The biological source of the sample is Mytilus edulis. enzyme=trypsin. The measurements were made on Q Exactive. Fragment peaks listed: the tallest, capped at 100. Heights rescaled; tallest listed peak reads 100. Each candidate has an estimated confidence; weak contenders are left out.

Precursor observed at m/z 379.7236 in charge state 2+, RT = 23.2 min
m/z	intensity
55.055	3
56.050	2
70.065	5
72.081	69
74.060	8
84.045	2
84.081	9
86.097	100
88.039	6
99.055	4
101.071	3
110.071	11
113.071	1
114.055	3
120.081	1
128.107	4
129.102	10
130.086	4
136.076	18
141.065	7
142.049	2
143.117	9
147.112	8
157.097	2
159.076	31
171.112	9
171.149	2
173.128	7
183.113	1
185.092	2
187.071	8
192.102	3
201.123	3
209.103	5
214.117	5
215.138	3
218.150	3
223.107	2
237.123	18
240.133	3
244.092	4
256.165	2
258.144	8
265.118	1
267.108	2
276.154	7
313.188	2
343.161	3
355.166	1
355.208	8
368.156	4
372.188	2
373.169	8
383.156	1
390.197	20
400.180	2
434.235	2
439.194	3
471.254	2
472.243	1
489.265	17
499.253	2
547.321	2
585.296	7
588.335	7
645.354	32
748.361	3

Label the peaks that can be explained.
147.112 (y1), 276.154 (y2), 390.197 (y3), 489.265 (y4), 588.335 (y5), 645.354 (y6), 171.112 (b2), 129.102 (y1-H2O), 130.086 (y1-NH3), 258.144 (y2-H2O), 372.188 (y3-H2O), 373.169 (y3-NH3), 471.254 (y4-H2O), 472.243 (y4-NH3), 143.117 (a2), 157.097 (int(GV)), 214.117 (int(VN)), 244.092 (int(NE)), 256.165 (int(GVV)), 313.188 (int(VVN)), 343.161 (int(VNE)), 72.081 (V immonium), 84.045 (E-H2O immonium), 84.081 (K-NH3 immonium), 86.097 (L/I immonium)

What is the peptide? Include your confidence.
{"LGVVNEK": "secure"}

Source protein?
RP-L4e (MEDL_41054, A0A8S3T394), residues 361 to 367; number of other genes with the same peptide: 1.